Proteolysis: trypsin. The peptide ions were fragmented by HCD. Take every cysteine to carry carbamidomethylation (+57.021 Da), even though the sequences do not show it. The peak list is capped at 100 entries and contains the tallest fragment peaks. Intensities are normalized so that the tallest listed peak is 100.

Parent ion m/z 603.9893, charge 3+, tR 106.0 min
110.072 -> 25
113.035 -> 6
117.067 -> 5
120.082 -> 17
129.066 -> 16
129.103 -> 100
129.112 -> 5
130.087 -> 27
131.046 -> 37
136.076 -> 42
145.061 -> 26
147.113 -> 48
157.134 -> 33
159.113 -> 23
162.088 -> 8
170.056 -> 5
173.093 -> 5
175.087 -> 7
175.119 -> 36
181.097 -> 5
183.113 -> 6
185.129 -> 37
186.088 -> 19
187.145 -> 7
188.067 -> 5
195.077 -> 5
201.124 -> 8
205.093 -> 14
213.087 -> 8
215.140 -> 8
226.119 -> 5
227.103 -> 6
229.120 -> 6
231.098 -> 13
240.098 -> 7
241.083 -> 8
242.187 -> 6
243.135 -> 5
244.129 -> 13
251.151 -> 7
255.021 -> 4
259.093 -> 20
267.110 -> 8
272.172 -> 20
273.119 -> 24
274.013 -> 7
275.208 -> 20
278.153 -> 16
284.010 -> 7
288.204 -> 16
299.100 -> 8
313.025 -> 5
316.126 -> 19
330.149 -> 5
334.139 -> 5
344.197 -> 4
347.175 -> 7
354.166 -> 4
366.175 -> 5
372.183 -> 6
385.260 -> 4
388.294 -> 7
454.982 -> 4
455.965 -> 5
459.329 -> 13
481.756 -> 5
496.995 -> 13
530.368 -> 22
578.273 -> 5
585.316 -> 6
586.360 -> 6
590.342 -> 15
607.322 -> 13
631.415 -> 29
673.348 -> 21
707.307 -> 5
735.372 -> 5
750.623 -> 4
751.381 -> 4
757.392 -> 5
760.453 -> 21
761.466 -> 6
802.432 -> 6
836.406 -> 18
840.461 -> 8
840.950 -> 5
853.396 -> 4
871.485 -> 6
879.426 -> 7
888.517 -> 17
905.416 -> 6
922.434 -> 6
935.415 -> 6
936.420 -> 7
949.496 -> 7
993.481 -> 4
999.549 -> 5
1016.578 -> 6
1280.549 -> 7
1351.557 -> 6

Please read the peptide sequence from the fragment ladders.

From precursor m/z 603.9893 and charge 3+, the neutral mass comes to 1808.946 Da.

y ions read from the C-terminal end; the starting point is water plus a proton (19.018):
y1 147.113: +128.095 = K
y2 275.208: +128.095 = K
y3 388.294: +113.086 = L/I
y4 459.329: +71.035 = A
y5 530.368: +71.039 = A
y6 631.415: +101.047 = T
y7 760.453: +129.038 = E
y8 888.517: +128.064 = Q
y9 1016.578: +128.061 = Q
End of the y ladder to MH+: 793.38 = unidentified residues

b series, read from the N-terminus, starting from a proton (1.007):
b1 131.046: +130.039 = S with the terminal +43.01
b2 188.067: +57.021 = G
b3 316.126: +128.059 = Q
b 922.434: +606.308 = unidentified residues

Across the two ladders, b 316.126 to the complement of y 1016.578: 478.26 = unidentified residues

Result: (+43.01)-SGQ[gap 478.26]QQETAALKK, incomplete where a mass is shown. L is written for L/I.

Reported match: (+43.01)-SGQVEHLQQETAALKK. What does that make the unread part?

The gap of 478.26 is VEHL, calculated 478.254.
Its calculated mass is 1808.938 Da, and the precursor gives 1808.946.

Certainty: 99%
Fragment ions: y1-H2O at 129.103, y1 at 147.113, b1 at 131.046, y6 at 631.415, y1-NH3 at 130.087, immonium H at 110.072, y5 at 530.368, y7 at 760.453, y2 at 275.208, b3 at 316.126, y8 at 888.517, int(TAA) at 244.129, y4 at 459.329, y15 2+ at 840.461, b3-NH3 at 299.100, y3 at 388.294, b8-NH3 at 905.416, b8 at 922.434, y9 at 1016.578, y8-NH3 at 871.485, b2-H2O at 170.056, int(TAA-H2O) at 226.119, int(VEH) at 366.175, y9-NH3 at 999.549, b2 at 188.067